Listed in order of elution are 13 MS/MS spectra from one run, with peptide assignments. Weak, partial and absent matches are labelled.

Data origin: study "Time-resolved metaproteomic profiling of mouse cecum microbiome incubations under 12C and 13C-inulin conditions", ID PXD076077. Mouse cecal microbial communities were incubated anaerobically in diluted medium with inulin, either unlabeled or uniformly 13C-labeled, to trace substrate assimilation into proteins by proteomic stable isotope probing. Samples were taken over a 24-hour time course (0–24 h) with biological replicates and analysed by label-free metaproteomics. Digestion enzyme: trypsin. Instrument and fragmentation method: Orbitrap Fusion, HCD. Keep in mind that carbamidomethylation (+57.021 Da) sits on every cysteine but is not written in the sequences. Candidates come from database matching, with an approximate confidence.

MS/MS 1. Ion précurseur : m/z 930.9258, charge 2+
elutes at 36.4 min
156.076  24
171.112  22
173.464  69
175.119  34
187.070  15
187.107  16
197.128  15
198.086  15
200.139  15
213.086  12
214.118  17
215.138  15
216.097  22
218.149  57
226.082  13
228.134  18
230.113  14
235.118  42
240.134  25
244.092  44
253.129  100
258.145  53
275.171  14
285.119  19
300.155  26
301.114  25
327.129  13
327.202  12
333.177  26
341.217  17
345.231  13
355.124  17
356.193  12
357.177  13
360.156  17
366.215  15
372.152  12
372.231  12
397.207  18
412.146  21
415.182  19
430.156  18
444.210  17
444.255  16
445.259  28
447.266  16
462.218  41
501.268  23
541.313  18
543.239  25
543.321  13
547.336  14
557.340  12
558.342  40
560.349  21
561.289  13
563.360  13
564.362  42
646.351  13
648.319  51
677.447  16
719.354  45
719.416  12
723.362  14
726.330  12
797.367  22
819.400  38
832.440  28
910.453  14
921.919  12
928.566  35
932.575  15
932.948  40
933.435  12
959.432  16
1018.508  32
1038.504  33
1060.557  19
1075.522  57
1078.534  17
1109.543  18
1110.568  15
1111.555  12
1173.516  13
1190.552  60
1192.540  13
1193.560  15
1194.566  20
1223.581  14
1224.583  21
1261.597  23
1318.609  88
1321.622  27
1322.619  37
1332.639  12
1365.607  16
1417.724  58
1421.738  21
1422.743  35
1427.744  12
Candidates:
1) IGEN[Deamidated]QGADGGELASVEDAK | good
PTMs: deamidation on N4
Precursor mass error: -0.8 ppm
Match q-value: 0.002
Annotation:
218.149 y2 +AK
333.177 y3 +D
462.218 y4 +E
561.289 y5 +V
648.319 y6 +S
719.354 y7 +A
832.440 y8 +L
1018.508 y10 +GE
1075.522 y11 +G
1190.552 y12 +D
1261.597 y13 +A
1318.609 y14 +G
171.112 b2 +IG
300.155 b3 +E
415.182 b4 +N[Deamidated]
543.239 b5 +Q
200.139 y2-H2O
444.210 y4-H2O
1173.516 y12-NH3
921.919 precursor-H2O^2
240.134 ASV-H2O internal
244.092 GAD internal
258.145 ASV internal
301.114 N[Deamidated]QG internal
357.177 GGEL internal
372.152 N[Deamidated]QGA internal
430.156 GEN[Deamidated]Q internal

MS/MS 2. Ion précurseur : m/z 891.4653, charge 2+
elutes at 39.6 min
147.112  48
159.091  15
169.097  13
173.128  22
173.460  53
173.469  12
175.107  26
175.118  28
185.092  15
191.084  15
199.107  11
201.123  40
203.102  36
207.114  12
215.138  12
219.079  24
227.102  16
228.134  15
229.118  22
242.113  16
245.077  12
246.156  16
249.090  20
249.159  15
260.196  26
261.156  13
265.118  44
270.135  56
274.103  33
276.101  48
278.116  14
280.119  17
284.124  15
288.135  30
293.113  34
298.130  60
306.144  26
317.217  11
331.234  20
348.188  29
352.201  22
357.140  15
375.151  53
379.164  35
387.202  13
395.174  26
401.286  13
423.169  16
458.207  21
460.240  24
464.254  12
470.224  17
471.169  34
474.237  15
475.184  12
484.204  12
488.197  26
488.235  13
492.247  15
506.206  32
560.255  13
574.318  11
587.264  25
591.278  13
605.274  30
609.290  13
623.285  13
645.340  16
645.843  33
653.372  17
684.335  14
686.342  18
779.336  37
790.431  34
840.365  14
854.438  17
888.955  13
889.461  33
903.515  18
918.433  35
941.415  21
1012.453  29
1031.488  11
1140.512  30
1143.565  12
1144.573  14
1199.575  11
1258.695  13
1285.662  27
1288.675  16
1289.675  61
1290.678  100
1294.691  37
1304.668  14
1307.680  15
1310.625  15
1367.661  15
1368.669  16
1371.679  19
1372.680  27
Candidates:
1) LDYEGGQLIHHDILR at M+3 | fair
Annotation:
175.118 y1 +R
401.286 y3 +IL
653.372 y5 +HD
790.431 y6 +H
903.515 y7 +I
1258.695 y11
229.118 b2 +LD
201.123 a2

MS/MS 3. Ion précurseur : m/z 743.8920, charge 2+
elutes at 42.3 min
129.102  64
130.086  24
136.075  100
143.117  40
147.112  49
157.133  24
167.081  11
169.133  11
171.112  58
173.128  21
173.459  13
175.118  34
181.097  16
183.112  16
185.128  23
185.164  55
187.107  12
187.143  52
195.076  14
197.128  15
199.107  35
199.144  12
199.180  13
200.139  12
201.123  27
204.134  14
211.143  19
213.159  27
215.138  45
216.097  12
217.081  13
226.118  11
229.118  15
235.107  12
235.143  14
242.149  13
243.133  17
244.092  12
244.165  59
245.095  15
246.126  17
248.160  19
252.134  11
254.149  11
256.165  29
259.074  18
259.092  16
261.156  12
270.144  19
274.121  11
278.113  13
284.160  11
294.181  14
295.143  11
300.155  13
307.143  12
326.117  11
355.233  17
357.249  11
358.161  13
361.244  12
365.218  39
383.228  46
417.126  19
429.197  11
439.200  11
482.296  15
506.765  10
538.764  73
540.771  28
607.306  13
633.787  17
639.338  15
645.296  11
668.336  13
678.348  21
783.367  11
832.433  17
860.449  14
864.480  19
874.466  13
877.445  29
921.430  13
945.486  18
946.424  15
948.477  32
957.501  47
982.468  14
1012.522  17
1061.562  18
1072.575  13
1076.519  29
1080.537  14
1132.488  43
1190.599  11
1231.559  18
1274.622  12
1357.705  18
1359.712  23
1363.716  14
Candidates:
1) VLPTPM[Oxidation]MNVINGGK | fair
Annotation:
147.112 y1 +K
204.134 y2 +G
261.156 y3 +G
832.433 y8
1076.519 y10 +PM[Oxidation]
538.764 y10^2
1274.622 y12 +PT
213.159 b2 +VL
129.102 y1-H2O
130.086 y1-NH3
187.107 y2-NH3
1012.522 y10-CH4SO
506.765 y10-CH4SO^2
982.468 b9-NH3
185.164 a2

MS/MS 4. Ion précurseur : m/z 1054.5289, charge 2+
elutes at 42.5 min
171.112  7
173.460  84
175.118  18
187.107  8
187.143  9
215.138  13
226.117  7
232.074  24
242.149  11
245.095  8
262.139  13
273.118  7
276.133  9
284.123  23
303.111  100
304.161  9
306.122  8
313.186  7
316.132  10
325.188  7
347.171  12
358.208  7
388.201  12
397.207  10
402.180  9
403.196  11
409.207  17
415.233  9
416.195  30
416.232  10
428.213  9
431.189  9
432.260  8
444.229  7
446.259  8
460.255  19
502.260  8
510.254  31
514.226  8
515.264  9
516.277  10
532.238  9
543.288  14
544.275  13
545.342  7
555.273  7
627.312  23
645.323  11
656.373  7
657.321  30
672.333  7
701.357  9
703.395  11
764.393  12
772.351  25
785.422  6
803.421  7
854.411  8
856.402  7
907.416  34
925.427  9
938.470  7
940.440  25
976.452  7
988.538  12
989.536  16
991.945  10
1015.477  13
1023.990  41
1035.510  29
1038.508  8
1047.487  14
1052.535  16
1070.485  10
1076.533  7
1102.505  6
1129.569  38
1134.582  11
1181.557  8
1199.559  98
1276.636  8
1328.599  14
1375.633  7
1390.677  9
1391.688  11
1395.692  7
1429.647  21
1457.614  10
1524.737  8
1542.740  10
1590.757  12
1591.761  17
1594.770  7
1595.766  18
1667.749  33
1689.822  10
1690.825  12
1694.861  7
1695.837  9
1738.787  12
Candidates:
1) CAAIVAENFPEAEKEGLEK at M+3 | good
PTMs: only the fixed ones
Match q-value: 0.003
Annotation:
446.259 y4
703.395 y6 +KE
1129.569 y10
1276.636 y11 +F
1390.677 y12 +N
1590.757 y14 +AE
1689.822 y15 +V
232.074 b2 +CA
303.111 b3 +A
416.195 b4 +I
515.264 b5 +V
976.452 b9
388.201 a4
1391.688 y12+i
1591.761 y14+i
1690.825 y15+i

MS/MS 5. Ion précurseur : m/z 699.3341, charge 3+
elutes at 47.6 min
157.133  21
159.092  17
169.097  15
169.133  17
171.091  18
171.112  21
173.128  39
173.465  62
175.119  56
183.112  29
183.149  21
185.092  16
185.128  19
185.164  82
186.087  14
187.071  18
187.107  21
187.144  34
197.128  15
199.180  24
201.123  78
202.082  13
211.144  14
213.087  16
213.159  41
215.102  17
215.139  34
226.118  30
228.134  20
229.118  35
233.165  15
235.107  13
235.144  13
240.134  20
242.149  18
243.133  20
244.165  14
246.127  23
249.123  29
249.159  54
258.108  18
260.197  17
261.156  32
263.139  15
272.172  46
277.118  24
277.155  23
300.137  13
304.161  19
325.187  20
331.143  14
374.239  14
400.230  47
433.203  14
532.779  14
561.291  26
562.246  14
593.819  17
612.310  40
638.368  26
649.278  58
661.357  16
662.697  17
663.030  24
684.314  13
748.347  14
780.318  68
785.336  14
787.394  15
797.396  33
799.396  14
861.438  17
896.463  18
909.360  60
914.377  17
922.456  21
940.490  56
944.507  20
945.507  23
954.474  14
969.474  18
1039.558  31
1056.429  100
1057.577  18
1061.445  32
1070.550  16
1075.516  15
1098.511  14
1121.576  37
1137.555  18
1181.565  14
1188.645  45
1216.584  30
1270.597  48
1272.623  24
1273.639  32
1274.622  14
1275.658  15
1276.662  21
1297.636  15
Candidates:
1) KPMAPITSNVFEMSEEER at M+1 | firm
PTMs: none
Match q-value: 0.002
Annotation:
175.119 y1 +R
304.161 y2 +E
433.203 y3 +E
562.246 y4 +E
649.278 y5 +S
780.318 y6 +M
909.360 y7 +E
1056.429 y8 +F
638.368 b6
940.490 b9 +TSN
1039.558 b10 +V
593.819 b11^2 +F
300.137 PMA internal

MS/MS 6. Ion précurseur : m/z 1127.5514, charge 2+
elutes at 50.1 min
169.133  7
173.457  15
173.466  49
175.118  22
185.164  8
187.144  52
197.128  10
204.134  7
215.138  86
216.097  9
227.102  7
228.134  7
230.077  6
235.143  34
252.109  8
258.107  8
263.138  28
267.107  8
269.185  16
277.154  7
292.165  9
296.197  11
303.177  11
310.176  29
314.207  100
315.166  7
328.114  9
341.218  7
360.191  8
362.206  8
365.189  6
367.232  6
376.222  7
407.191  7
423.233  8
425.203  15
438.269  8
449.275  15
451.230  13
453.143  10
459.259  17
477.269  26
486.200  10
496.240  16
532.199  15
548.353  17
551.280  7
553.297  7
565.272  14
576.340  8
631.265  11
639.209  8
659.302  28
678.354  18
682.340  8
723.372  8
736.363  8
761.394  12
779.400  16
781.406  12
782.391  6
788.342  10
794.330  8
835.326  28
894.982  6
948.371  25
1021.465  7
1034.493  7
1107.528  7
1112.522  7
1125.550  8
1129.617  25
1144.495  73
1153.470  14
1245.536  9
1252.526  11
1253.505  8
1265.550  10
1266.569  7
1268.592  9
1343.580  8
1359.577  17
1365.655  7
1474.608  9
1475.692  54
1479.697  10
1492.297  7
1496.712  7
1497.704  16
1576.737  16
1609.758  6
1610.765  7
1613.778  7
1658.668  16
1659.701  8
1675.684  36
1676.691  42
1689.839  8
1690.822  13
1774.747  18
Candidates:
1) ALEHNLTPILCCGE[Methyl]SLEQR | speculative
2) ALEHNLTPILCCGESLE[Methyl]QR | speculative
These differ only in where the modification sits.
Annotation for the first candidate:
175.118 y1 +R
303.177 y2 +Q
1265.550 y10
1475.692 y12 +PI
1576.737 y13 +T
1689.839 y14 +L
451.230 b4
565.272 b5 +N
678.354 b6 +L
779.400 b7 +T
1479.697 b13
761.394 b7-H2O
423.233 a4

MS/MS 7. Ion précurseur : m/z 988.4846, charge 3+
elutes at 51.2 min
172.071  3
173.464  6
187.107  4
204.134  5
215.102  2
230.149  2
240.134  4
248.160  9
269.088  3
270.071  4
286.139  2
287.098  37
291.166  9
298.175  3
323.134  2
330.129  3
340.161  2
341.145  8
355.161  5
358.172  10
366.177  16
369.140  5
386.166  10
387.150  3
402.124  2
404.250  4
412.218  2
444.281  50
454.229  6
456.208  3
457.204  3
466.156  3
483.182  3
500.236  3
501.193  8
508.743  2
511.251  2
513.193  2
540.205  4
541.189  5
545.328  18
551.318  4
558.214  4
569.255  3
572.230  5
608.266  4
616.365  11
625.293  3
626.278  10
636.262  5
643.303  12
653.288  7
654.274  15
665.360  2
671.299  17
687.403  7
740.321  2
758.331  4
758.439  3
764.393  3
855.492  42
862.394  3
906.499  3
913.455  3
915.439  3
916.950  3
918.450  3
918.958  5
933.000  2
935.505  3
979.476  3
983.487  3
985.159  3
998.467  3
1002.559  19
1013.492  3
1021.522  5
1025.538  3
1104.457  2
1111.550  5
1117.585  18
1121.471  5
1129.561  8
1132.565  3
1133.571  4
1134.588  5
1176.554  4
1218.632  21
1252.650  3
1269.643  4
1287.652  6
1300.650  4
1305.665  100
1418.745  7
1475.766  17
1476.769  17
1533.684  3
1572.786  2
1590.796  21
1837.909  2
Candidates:
1) VEHPTHDVTIPDDKEN[Deamidated]LDQLNFLSGK at M+1 | tentative
2) VEHPTHDVTIPDDKENLDQLNFLSGK at M+2 | speculative
Deamidation and a 13C precursor both add about 1 Da.
Annotation for the first candidate:
204.134 y2 +GK
291.166 y3 +S
404.250 y4 +L
551.318 y5 +F
665.360 y6 +N
906.499 y8 +QL
1021.522 y9 +D
366.177 b3 +VEH
508.743 b9^2
1129.561 b10 +I
187.107 y2-NH3
1117.585 y10-NH3
998.467 b9-H2O
1111.550 b10-H2O

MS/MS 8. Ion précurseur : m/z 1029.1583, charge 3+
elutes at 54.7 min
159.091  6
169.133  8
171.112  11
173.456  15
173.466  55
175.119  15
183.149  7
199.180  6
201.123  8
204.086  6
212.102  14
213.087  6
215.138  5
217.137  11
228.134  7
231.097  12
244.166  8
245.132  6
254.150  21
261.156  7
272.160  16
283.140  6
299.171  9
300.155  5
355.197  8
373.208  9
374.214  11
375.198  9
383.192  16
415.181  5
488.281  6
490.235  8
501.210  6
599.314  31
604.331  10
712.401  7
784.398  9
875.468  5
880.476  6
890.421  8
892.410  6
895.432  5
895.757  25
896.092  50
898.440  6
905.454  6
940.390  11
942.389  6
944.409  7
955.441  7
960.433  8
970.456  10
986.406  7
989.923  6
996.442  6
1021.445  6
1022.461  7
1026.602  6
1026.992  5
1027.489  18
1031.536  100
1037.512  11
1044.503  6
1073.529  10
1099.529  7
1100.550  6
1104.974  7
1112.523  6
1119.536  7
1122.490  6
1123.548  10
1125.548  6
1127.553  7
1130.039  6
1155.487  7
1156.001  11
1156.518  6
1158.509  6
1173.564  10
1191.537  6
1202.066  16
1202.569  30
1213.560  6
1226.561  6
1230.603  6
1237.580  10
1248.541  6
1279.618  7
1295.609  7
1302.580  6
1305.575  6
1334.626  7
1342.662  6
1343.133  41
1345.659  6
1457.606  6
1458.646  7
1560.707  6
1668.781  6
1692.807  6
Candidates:
1) GLTEPNAGSDAGGTETTALDKGDYYLLNGGK | good
PTMs: none
Precursor mass error: +0.2 ppm
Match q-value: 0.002
Annotation:
261.156 y3 +GGK
375.198 y4 +N
488.281 y5 +L
1342.662 y12
1130.039 y22^2
1173.564 y23^2 +S
1202.066 y24^2 +G
1237.580 y25^2 +A
1343.133 y27^2 +PN
171.112 b2 +GL
272.160 b3 +T
1334.626 y27-NH3^2
254.150 b3-H2O
383.192 b4-H2O
244.166 a3
283.140 PNA internal
300.155 ALD internal
1202.569 y24^2+i

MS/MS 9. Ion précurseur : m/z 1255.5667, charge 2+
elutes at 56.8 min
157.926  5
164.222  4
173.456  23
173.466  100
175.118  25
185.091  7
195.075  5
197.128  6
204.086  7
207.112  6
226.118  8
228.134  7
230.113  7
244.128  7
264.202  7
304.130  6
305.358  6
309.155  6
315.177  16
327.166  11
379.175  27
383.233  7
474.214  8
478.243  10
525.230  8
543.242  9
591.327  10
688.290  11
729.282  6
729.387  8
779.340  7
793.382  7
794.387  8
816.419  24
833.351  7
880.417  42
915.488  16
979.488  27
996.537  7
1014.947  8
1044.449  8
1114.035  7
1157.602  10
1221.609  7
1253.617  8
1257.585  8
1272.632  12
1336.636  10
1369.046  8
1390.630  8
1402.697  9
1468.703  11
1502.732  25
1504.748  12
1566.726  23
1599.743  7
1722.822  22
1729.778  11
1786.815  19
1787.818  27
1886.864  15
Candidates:
1) ASATESYGYNEDEIVSSDIVGM[Oxidation]R at M+1 | good
PTMs: oxidation on M22
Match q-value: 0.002
Annotation:
175.118 y1 +R
379.175 y3 +GM[Oxidation]
478.243 y4 +V
591.327 y5 +I
793.382 y7 +SD
880.417 y8 +S
979.488 y9 +V
1221.609 y11 +EI
1336.636 y12 +D
230.113 b3 +ASA
315.177 y3-CH4SO
729.387 y7-CH4SO
816.419 y8-CH4SO
915.488 y9-CH4SO
1272.632 y12-CH4SO
304.130 VGM[Oxidation] internal
794.387 y7+i

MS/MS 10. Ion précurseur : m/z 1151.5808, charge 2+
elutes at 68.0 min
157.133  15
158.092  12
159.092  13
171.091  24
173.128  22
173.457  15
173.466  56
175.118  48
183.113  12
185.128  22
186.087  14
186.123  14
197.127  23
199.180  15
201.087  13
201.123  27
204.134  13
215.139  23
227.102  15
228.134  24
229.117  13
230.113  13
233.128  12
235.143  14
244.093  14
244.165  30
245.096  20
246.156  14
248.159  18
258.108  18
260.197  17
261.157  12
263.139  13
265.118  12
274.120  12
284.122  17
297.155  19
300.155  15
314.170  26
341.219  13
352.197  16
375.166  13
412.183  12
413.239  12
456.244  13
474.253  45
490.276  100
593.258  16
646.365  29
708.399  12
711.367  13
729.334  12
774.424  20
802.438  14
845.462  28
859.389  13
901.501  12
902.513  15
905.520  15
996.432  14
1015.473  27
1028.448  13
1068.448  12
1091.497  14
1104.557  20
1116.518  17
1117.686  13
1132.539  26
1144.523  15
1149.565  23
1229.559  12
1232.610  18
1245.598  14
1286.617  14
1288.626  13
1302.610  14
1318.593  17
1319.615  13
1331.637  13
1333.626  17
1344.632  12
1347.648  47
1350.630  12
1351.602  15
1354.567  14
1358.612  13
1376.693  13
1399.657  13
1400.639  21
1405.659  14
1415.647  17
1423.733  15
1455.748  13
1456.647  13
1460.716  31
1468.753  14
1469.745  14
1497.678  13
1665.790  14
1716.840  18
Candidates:
1) LAEVSNN[Deamidated]IIDQCVAQGVPFAR | fair
2) LAEVSN[Deamidated]NIIDQCVAQGVPFAR | speculative
These differ only in where the modification sits.
Annotation for the first candidate:
175.118 y1 +R
246.156 y2 +A
490.276 y4 +PF
646.365 y6 +GV
774.424 y7 +Q
845.462 y8 +A
1104.557 y10 +CV
1232.610 y11 +Q
1347.648 y12 +D
1460.716 y13 +I
185.128 b2 +LA
314.170 b3 +E
413.239 b4 +V
729.334 b7 +SNN[Deamidated]
1358.612 b12
158.092 y1-NH3
157.133 a2
300.155 AEV internal
456.244 NN[Deamidated]II internal

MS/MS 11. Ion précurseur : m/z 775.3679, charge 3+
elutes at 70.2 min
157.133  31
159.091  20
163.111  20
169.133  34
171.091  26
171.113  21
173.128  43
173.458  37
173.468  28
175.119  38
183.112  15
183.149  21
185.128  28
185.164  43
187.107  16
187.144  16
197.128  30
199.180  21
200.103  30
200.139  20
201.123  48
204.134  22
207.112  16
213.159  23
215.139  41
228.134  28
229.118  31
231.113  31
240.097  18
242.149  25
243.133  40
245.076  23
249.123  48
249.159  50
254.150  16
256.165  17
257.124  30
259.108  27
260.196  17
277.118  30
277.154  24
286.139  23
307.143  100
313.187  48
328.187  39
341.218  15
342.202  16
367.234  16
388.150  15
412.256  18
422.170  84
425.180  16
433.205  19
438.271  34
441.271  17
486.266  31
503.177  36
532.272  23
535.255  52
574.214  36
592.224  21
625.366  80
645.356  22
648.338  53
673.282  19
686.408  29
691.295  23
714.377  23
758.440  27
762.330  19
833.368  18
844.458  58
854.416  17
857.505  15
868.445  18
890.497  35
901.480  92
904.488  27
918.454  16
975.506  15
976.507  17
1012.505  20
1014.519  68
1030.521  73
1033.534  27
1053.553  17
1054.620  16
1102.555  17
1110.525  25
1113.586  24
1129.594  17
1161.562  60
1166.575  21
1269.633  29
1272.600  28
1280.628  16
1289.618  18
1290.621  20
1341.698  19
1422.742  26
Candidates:
1) EFEDAVAAAQQMEGPVLIDCK at M+3 | firm
PTMs: only the fixed ones
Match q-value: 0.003
Annotation:
307.143 y2 +CK
422.170 y3 +D
535.255 y4 +I
648.338 y5 +L
844.458 y7 +PV
901.480 y8 +G
1030.521 y9 +E
1161.562 y10 +M
1289.618 y11 +Q
277.118 b2 +EF
592.224 b5 +EDA
691.295 b6 +V
762.330 b7 +A
833.368 b8 +A
1012.505 y9-H2O
1272.600 y11-NH3
259.108 b2-H2O
388.150 b3-H2O
503.177 b4-H2O
574.214 b5-H2O
673.282 b6-H2O
249.123 a2
242.149 AVA internal
254.150 GPV internal
286.139 DAV internal
313.187 AVAA internal
342.202 LID internal
367.234 GPVL internal
441.271 VLID internal
1290.621 y11+i

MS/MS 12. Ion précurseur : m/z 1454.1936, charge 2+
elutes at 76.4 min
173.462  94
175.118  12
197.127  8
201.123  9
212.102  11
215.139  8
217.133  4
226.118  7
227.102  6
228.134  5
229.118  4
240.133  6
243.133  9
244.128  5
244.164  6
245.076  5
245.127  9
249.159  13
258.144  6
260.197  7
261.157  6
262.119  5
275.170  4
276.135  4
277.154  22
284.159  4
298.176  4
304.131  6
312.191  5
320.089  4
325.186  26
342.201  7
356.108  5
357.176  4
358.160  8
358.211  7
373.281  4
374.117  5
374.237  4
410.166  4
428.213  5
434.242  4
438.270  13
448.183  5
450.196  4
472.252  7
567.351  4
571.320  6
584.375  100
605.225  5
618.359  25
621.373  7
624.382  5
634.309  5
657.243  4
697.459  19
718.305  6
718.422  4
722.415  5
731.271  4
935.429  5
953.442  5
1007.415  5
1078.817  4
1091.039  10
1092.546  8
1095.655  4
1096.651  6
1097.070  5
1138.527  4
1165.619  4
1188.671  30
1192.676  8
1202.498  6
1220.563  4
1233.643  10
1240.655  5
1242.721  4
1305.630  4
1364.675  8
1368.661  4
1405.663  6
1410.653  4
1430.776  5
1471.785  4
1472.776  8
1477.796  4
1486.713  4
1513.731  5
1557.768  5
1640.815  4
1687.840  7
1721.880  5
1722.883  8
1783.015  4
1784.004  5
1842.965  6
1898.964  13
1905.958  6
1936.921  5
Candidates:
1) YLIEDEEDPNSENDFGNNIIPNLLK at M+2 | good
PTMs: none
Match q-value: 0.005
Annotation:
260.197 y2 +LK
373.281 y3 +L
584.375 y5 +PN
697.459 y6 +I
1095.655 y10
1242.721 y11 +F
1471.785 y13 +ND
1687.840 y15 +SE
1898.964 y17 +PN
277.154 b2 +YL
634.309 b5 +IED
1007.415 b8 +EED
567.351 y5-NH3
249.159 a2
325.186 IPN internal
356.108 EDE-H2O internal
358.160 IED internal
374.117 EDE internal
438.270 NIIP internal
657.243 PNSEND internal
1096.651 y10+i
1472.776 y13+i

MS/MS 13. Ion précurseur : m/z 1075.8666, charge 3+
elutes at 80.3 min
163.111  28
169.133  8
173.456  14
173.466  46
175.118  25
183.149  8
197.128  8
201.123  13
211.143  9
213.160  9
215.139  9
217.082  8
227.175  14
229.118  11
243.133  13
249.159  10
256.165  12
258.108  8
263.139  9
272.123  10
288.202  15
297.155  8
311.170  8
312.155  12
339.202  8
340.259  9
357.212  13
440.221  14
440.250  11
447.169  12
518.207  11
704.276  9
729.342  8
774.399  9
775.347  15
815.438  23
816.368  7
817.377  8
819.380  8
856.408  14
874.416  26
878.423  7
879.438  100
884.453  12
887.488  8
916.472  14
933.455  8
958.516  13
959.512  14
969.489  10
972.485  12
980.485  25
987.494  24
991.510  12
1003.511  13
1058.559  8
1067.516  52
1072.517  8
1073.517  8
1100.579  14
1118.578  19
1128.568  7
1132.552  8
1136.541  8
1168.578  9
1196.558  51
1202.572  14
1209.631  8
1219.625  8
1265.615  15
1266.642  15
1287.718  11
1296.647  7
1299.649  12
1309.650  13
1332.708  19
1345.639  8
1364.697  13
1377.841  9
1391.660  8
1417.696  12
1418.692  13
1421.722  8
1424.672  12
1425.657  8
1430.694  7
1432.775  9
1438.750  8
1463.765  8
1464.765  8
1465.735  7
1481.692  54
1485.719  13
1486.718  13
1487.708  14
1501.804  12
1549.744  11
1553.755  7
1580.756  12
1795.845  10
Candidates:
1) AALTTDSDVIISEIGGTVGDIESTPFM[Oxidation]EAIR at M+1 | firm
PTMs: oxidation on M27
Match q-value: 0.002
Annotation:
175.118 y1 +R
288.202 y2 +I
879.438 y7
440.221 y7^2
980.485 y8 +T
1067.516 y9 +S
1196.558 y10 +E
1309.650 y11 +I
1424.672 y12 +D
1481.692 y13 +G
1580.756 y14 +V
1795.845 y17 +GGT
256.165 b3 +AAL
357.212 b4 +T
775.347 b8
874.416 b9 +V
987.494 b10 +I
1100.579 b11 +I
815.438 y7-CH4SO
1417.696 y13-CH4SO
339.202 b4-H2O
440.250 b5-H2O
856.408 b9-H2O
969.489 b10-H2O
272.123 VGD internal
1418.692 y13-CH4SO+i